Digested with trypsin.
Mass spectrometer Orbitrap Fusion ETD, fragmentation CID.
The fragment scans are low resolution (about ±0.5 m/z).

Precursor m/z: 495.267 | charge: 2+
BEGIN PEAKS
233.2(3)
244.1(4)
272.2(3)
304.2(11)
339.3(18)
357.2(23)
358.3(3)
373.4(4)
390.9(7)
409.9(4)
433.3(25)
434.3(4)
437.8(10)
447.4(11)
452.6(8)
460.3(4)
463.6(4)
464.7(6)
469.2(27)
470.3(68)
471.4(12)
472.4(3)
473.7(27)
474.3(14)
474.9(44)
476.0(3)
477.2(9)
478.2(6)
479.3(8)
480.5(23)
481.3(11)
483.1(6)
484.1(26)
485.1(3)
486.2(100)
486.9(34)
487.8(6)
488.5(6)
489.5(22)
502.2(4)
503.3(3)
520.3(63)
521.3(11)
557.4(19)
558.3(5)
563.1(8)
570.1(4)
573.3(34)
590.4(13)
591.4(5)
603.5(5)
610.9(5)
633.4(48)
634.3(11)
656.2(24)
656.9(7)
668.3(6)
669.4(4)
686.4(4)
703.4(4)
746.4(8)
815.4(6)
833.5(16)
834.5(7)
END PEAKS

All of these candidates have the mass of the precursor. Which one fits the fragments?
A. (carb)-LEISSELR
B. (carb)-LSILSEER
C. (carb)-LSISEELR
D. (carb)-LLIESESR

(carb)-LSILSEER (B). Matched b and y ion counts: 5 for A, 13 for B, 8 for C and 5 for D.

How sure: good, 90%
Peak labels:
304.2 → y2+
433.3 → y3+
520.3 → y4+
633.4 → y5+
746.4 → y6+
833.5 → y7+
244.1 → b2+
357.2 → b3+
470.3 → b4+
557.4 → b5+
686.4 → b6+
502.2 → y4-H2O+
339.3 → b3-H2O+
668.3 → b6-H2O+
486.2 → prec-H2O++
358.3 → b3+ isotope
434.3 → y3+ isotope
471.4 → b4+ isotope
521.3 → y4+ isotope
558.3 → b5+ isotope
634.3 → y5+ isotope
834.5 → y7+ isotope